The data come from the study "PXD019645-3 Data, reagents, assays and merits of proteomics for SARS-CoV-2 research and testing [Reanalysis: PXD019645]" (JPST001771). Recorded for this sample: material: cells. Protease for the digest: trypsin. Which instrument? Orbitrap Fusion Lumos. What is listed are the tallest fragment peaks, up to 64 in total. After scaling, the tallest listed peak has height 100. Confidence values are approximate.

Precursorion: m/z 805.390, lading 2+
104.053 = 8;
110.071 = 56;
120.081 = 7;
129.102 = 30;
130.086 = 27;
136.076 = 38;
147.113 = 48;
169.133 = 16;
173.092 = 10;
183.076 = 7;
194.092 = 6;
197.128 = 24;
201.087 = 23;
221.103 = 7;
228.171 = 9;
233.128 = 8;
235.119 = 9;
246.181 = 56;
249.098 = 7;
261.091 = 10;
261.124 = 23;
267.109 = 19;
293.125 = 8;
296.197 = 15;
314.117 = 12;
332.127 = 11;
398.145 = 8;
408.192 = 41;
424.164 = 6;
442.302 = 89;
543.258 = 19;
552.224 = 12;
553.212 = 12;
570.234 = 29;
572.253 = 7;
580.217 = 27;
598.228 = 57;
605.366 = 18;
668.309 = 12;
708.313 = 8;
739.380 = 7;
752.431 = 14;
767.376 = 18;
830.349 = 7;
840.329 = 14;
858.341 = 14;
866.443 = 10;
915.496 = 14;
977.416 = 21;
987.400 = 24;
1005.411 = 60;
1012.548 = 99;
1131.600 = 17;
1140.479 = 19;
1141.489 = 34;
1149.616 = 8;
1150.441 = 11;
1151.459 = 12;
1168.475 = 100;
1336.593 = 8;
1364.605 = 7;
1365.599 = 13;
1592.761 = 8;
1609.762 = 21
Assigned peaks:
| m/z | ion |
|---|---|
| 1168.475 | b9 |
| 1012.548 | y8 |
| 442.302 | y4 |
| 1005.411 | b8 |
| 598.228 | b5 |
| 246.181 | y2 |
| 110.071 | Imm-H |
| 147.113 | y1 |
| 408.192 | int(PYF) |
| 136.076 | Imm-Y |
| 129.102 | y1-H2O |
| 570.234 | a5 |
| 130.086 | y1-NH3 |
| 580.217 | b5-H2O |
| 987.400 | b8-H2O |
| 197.128 | int(PV) |
| 261.124 | int(PY) |
| 201.087 | b2 |
| 977.416 | a8 |
| 1609.762 | parent |
| 267.109 | int(EH) |
| 1140.479 | a9 |
| 605.366 | y5 |
| 767.376 | int(PYFYPV) |
| 169.133 | int(PV-CO) |
| 296.197 | int(PVV) |
| 752.431 | y6 |
| 858.341 | b7 |
| 840.329 | b7-H2O |
| 915.496 | y7 |
| 314.117 | b3-H2O |
| 668.309 | int(PYFYP) |
| 332.127 | b3 |
| 261.091 | int(ME) |
| 173.092 | a2 |
| 228.171 | y2-H2O |
| 235.119 | int(HP) |
| 1149.616 | y9 |
| 104.053 | Imm-M |
| 1336.593 | a11 |
| 233.128 | int(PY-CO) |
| 249.098 | int(EH-H2O) |
| 1364.605 | b11 |
| 830.349 | a7 |
| 120.081 | Imm-F |
| 183.076 | b2-H2O |
Ranked matches: {"EAMEHPYFYPVVK": "near certain, 99%"}
Modifications: none; Formula: C77H108N16O20S; Monoisotopic mass: 1608.7647 Da; Explained intensity: 85%; Bond coverage: 10 of 12; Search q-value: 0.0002; Residues whose order the peaks leave open: E1-A2, P10-V11